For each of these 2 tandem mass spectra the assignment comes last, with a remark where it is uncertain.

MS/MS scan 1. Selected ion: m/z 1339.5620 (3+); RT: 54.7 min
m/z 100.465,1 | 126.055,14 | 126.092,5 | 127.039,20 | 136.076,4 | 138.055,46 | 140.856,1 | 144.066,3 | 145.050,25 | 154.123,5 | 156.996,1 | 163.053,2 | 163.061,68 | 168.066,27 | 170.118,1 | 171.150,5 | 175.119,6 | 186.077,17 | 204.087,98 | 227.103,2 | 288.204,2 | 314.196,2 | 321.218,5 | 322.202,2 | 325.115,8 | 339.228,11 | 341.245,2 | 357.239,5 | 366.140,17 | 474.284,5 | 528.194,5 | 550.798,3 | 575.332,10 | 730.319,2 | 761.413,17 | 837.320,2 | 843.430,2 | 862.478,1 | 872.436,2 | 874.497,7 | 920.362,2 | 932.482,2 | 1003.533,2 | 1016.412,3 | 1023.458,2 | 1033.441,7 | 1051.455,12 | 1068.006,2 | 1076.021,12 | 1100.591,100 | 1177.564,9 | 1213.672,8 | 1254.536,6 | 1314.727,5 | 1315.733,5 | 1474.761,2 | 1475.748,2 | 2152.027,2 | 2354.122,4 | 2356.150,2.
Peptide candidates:
* TGYSGPN(HexNAc2Hex9)C(cam)TIPEIWTWLR at M+1 | 90%
Peak annotations:
m/z 100.465,1 <unassigned> | 126.055,14 <unassigned> | 126.092,5 <unassigned> | 127.039,20 <unassigned> | 136.076,4 <immonium Y> | 138.055,46 <HexNAc fragment> | 140.856,1 <unassigned> | 144.066,3 <HexNAc fragment> | 145.050,25 <unassigned> | 154.123,5 <unassigned> | 156.996,1 <unassigned> | 163.053,2 <unassigned> | 163.061,68 <unassigned> | 168.066,27 <HexNAc-2H2O> | 170.118,1 <unassigned> | 171.150,5 <unassigned> | 175.119,6 <y1> | 186.077,17 <HexNAc-H2O> | 204.087,98 <HexNAc> | 227.103,2 <int. PE> | 288.204,2 <y2> | 314.196,2 <unassigned> | 321.218,5 <unassigned> | 322.202,2 <unassigned> | 325.115,8 <unassigned> | 339.228,11 <unassigned> | 341.245,2 <unassigned> | 357.239,5 <unassigned> | 366.140,17 <HexHexNAc> | 474.284,5 <y3> | 528.194,5 <Hex2HexNAc> | 550.798,3 <y8²⁺> | 575.332,10 <y4> | 730.319,2 <unassigned> | 761.413,17 <y5> | 837.320,2 <b8> | 843.430,2 <y13²⁺> | 862.478,1 <unassigned> | 872.436,2 <unassigned> | 874.497,7 <y6> | 920.362,2 <b9-H2O> | 932.482,2 <unassigned> | 1003.533,2 <y7> | 1016.412,3 <unassigned> | 1023.458,2 <a10> | 1033.441,7 <b10-H2O> | 1051.455,12 <b10> | 1068.006,2 <unassigned> | 1076.021,12 <Y0²⁺> | 1100.591,100 <y8> | 1177.564,9 <Y1²⁺> | 1213.672,8 <y9> | 1254.536,6 <unassigned> | 1314.727,5 <y10> | 1315.733,5 <y10 M+1> | 1474.761,2 <y11> | 1475.748,2 <unassigned> | 2152.027,2 <unassigned> | 2354.122,4 <Y1> | 2356.150,2 <unassigned>.

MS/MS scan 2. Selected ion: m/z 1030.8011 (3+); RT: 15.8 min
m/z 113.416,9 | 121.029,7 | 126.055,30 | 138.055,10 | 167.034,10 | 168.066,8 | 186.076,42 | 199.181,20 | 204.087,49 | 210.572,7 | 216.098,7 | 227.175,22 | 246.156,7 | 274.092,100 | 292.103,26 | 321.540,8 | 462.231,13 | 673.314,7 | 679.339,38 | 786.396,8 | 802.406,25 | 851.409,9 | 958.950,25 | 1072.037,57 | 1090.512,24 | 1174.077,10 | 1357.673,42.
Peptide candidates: unassigned

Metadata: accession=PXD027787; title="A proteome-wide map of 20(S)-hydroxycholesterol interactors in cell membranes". The sample derives from Mus musculus. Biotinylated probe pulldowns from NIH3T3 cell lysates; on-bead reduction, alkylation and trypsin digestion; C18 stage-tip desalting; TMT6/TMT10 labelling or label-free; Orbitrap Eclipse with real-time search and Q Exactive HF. The proteins underwent trypsin digestion. MS2 fragmentation method: HCD.